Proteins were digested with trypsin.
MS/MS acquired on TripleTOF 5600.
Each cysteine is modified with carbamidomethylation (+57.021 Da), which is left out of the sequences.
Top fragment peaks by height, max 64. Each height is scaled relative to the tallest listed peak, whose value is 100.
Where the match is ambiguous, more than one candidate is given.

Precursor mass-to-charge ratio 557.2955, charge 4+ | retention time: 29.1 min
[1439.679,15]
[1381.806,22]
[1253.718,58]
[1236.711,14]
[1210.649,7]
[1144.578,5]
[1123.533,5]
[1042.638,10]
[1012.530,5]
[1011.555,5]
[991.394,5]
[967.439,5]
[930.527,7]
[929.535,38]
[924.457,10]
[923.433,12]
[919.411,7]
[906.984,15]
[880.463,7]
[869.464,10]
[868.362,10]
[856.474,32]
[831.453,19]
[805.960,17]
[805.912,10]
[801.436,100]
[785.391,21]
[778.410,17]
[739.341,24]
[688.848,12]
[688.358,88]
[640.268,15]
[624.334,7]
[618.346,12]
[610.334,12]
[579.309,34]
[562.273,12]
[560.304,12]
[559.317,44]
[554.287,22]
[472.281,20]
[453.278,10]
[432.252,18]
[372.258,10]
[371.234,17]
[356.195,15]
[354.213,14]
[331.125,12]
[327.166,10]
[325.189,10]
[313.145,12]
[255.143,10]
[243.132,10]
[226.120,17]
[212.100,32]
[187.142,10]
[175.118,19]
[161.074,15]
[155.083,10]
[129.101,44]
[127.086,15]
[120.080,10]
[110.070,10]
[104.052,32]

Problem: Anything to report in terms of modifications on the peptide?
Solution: Nope.

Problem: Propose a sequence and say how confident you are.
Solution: MGPGATTGGDKPNLKIESTPVR [99%]

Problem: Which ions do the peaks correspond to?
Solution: y1+ at 175.118, y3+ at 371.234, y4+ at 472.281, y5+ at 559.317, y6+ at 688.358, y7+ at 801.436, y8+ at 929.535, y9+ at 1042.638, y11+ at 1253.718, y12+ at 1381.806, y15++ at 805.960, y16++ at 856.474, y17++ at 906.984, y3-NH3+ at 354.213, y11-NH3+ at 1236.711, y11-H2O++ at 618.346, a2+ at 161.074, internal-PN at 212.100, internal-IE at 243.132, internal-PGAT at 327.166, internal-TGGD at 331.125, internal-KPNL at 453.278, immonium M at 104.052

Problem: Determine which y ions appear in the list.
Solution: y1, y3, y4, y5, y6, y7, y8, y9, y11, y12, y15, y16 and y17.

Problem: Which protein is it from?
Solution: Tyrosine-protein kinase receptor (A0A8C2BUA7), residues 885 to 906 (shared; other genes: 2).